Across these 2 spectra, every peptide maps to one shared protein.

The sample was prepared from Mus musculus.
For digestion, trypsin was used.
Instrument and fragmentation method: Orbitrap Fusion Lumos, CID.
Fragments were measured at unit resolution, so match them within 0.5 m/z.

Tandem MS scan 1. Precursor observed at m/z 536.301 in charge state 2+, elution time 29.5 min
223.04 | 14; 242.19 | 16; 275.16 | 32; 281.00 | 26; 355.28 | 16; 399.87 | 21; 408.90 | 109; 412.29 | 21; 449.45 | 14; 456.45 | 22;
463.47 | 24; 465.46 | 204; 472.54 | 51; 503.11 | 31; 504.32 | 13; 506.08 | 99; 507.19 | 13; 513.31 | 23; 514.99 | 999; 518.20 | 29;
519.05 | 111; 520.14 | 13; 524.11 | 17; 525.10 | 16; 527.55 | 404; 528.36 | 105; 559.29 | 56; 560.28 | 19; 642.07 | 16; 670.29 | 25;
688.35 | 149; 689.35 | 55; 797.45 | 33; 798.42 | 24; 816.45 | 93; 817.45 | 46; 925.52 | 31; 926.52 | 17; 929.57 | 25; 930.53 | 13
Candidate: (+43.01)-VLKEFHGAK
Confidence: very likely, 85%
Alternative assignments: n/a
Fragment ions:
parent-H2O++ 527.55
y8++ 465.46
y6 688.35
y7++ 408.90
y7 816.45
y5 559.29
y6 isotope 689.35
y7 isotope 817.45
b6 797.45
y3 275.16
b8 925.52
y8 929.57
y6-H2O 670.29
b4 513.31
y4 412.29
y5 isotope 560.28
b8 isotope 926.52
y8 isotope 930.53

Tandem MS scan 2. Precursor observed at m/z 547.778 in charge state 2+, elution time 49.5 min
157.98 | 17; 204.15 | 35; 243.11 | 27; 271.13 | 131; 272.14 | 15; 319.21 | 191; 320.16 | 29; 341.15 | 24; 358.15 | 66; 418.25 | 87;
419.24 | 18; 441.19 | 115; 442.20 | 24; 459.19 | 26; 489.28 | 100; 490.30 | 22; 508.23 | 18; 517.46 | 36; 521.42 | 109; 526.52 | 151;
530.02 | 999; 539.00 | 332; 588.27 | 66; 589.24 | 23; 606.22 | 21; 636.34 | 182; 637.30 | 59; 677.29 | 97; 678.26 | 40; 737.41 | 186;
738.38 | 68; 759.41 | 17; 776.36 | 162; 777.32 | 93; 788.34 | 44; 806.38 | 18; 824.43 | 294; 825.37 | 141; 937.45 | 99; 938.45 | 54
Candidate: (+43.01)-NLSTFAVDGK
Confidence: very likely, 90%
Alternative assignments: n/a
Fragment ions:
parent-H2O++ 539.00
y8 824.43
y3 319.21
y7 737.41
y6 636.34
b7 776.36
y8 isotope 825.37
b2 271.13
b4-H2O 441.19
y5 489.28
y9 937.45
b6 677.29
b7 isotope 777.32
y4 418.25
y7 isotope 738.38
b3 358.15
b5-H2O 588.27
y6 isotope 637.30
y9 isotope 938.45
b6 isotope 678.26
y2 204.15
a2 243.11
b4 459.19
b3-NH3 341.15
y5 isotope 490.30
b5 606.22
y8-H2O 806.38
y4 isotope 419.24
b1 157.98
b7-NH3 759.41

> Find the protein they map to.
Glutamine amidotransferase-like class 1 domain-containing protein 3, mitochondrial (Gatd3, Q9D172).

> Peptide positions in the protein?
NLSTFAVDGK (140-149), VLKEFHGAK (160-168).

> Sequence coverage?
A total of 19 of 266 residues (7%).